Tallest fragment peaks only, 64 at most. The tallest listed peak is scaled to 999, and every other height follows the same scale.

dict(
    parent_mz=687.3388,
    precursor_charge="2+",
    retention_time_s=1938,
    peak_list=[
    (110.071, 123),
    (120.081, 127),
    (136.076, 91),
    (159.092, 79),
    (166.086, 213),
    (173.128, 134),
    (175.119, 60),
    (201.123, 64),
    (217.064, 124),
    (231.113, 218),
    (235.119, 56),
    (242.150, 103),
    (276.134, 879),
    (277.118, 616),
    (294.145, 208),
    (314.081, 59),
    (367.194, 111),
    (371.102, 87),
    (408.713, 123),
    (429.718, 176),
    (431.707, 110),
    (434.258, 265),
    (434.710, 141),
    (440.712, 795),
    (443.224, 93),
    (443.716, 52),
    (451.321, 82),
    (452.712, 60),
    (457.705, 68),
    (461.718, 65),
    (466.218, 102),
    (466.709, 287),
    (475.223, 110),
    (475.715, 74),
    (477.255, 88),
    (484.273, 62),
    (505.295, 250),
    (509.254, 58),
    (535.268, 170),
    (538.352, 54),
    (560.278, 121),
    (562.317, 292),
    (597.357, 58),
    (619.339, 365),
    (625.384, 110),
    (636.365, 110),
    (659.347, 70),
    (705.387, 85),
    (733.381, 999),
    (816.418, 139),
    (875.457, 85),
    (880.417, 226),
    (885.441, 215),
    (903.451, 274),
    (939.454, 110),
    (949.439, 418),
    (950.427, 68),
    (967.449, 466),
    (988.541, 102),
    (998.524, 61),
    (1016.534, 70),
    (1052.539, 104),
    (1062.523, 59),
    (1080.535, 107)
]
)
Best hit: (+304.21)-EAGGNM(+15.99)SIQF (prob. 0.99)
Molecular formula: C52[13C]7H93N13[15N]2O20S
Monoisotopic mass: 1372.6618 Da
Mass error: +0.9 ppm
Bond coverage: 9 of 9
Source protein: Propionyl-CoA carboxylase alpha chain, mitochondrial (Pcca, Q91ZA3)
Position in protein: 616-625
Residues whose order the peaks leave open: none
Labelled peaks: imm. F (120.081); y1 (166.086); int(SI-CO) (173.128); int(SI) (201.123); int(IQ) (242.150); y2-H2O (276.134); y2-NH3 (277.118); y2 (294.145); b1 (434.258); b2 (505.295); b3 (562.317); b4 (619.339); a5 (705.387); b5 (733.381); b6-CH4SO (816.418); b6 (880.417); b7-CH4SO (903.451); a7 (939.454); b7-H2O (949.439); b7-NH3 (950.427); b7 (967.449); b8-CH4SO (1016.534); a8 (1052.539); b8-H2O (1062.523); b8 (1080.535)

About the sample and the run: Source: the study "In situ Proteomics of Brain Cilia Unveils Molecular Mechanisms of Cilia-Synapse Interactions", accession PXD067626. Taxon: Mus musculus. Conditions of this sample: extract: streptavidin-enriched biotinylated proteins; fraction: fraction 3. The protease here was trypsin. Fragmentation mode: HCD.